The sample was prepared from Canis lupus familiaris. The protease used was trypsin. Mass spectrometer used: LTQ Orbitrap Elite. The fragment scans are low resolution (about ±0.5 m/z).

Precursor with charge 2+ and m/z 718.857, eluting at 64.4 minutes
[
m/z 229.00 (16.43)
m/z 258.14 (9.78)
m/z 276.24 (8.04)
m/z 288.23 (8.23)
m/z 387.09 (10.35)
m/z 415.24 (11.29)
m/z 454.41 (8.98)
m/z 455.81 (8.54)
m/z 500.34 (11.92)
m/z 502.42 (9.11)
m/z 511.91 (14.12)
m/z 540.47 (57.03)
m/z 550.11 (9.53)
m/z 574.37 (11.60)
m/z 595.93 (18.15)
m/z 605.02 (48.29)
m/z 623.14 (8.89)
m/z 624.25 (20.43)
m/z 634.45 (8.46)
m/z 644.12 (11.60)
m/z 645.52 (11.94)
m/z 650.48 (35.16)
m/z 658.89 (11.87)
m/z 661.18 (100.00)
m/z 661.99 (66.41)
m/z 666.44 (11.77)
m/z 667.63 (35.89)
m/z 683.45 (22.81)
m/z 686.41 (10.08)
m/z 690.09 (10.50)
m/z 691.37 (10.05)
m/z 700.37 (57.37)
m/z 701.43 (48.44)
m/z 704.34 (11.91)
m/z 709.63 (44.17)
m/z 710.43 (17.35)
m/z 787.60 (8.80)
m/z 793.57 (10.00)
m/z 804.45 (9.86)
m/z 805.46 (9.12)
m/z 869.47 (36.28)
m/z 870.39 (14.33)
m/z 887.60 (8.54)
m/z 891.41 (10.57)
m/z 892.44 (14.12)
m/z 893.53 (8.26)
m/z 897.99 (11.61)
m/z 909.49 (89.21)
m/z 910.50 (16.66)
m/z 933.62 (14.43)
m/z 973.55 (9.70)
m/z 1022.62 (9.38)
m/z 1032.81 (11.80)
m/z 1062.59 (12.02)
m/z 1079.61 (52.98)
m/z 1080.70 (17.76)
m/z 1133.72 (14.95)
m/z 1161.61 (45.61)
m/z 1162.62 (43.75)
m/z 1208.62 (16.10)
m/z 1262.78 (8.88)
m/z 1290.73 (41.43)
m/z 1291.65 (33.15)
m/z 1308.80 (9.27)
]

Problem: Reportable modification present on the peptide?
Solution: No reportable modification.

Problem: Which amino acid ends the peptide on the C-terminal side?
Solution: It is lysine (K).

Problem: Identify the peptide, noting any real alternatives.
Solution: DLEGLGQRYEEK 99%

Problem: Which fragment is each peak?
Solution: y2-18 258.14, y2 276.24, b4 415.24, a5 500.34, y8(2+) 511.91, y9(2+) 540.47, y10(2+) 605.02, prec-18(2+) 709.63, b8 869.47, b8 M+1 870.39, y7-17 892.44, y7-17 M+1 893.53, y7 909.49, y7 M+1 910.50, y8 1022.62, y9-17 1062.59, y9 1079.61, y9 M+1 1080.70, b10 1161.61, y10 1208.62, b11 1290.73, b11 M+1 1291.65

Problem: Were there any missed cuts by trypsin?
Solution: The peptide has 1, after R8.

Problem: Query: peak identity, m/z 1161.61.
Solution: The signal at m/z 1161.61 is annotated b10: the first 10 residues (DLEGLGQRYE), charge 1+.